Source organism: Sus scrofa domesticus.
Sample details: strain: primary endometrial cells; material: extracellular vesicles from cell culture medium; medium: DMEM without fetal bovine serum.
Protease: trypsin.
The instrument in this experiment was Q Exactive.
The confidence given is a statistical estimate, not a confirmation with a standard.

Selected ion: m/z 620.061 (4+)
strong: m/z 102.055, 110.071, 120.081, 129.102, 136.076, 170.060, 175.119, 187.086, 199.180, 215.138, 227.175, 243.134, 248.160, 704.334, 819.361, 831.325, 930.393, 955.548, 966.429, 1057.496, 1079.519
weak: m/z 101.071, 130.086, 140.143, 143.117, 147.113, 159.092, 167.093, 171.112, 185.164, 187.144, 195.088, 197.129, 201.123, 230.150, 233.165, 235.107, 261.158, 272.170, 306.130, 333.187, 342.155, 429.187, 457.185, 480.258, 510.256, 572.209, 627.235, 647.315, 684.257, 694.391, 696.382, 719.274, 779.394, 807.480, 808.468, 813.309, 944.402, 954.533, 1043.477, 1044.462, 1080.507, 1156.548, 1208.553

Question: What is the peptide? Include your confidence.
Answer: LLFGHSTEGDVLELFDGHFDTK - high

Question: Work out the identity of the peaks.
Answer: y1 +K = 147.113, y2 +T = 248.160, y4 +FD = 510.256, y5 +H = 647.315, y6 +G = 704.334, y7 +D = 819.361, y8 +F = 966.429, y9 +L = 1079.519, y10 +E = 1208.553, b2 +LL = 227.175, b10 = 1057.496, y1-H2O = 129.102, y1-NH3 = 130.086, y2-H2O = 230.150, y19-H2O++ = 1043.477, a2 = 199.180, internal FGH = 342.155, internal FGHS = 429.187, internal FDGH = 457.185, Imm-E = 102.055, Imm-H = 110.071, Imm-F = 120.081

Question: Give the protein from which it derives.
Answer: Enolase-phosphatase 1 (A0A8D0RS86), residues 162 to 183; number of other genes with the same peptide: 7.

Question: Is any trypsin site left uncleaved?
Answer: None present.